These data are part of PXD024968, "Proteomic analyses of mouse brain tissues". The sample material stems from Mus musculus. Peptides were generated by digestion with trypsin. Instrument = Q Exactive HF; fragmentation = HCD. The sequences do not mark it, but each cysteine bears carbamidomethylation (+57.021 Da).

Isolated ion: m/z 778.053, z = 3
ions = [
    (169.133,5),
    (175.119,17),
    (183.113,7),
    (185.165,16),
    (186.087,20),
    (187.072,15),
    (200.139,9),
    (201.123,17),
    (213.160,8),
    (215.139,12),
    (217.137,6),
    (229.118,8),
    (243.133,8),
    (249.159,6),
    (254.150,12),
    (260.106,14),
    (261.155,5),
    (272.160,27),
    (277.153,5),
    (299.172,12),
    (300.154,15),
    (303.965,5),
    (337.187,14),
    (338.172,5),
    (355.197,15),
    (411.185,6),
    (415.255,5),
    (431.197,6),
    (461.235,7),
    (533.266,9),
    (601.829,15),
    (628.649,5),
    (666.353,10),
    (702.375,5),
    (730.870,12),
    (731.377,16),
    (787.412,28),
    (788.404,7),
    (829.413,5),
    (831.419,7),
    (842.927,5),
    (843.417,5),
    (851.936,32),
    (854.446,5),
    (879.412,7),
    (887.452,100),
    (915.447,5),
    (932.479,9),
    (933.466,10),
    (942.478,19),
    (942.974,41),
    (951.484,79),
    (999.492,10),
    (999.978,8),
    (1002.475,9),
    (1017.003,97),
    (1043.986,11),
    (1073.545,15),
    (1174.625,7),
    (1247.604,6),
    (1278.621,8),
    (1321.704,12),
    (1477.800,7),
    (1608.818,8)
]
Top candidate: AN[Deamidated]LMQAEIEELRASLEQTER (0.95)
Chemical formula: C96H162N28O37S | Source protein: Myosin-4 (Myh4, Q5SX39) | Residues: 1682-1701 | Measured neutral mass: 2331.137 Da | Order not fixed by the main ion series: A1-N2, L11-R12, A13-E16, Q17-E19
Labelled peaks:
* 175.12 = y1
* 183.11 = int. SL-H2O
* 187.07 = b2
* 201.12 = int. SL
* 215.14 = int. EI-CO
* 229.12 = int. N[Deamidated]L
* 243.13 = int. EI
* 260.11 = int. MQ
* 272.16 = a3
* 300.15 = b3
* 431.20 = b4
* 533.27 = y4
* 601.83 = y10^2
* 666.35 = y11^2
* 730.87 = y12^2
* 731.38 = y12^2+i
* 787.41 = y13^2
* 842.93 = y14-H2O^2
* 843.42 = y14-NH3^2
* 851.94 = y14^2
* 887.45 = y15^2
* 915.45 = y8-H2O
* 933.47 = y8
* 942.48 = y16-H2O^2
* 942.97 = y16-NH3^2
* 951.48 = y16^2
* 1017.00 = y17^2
* 1073.55 = y18^2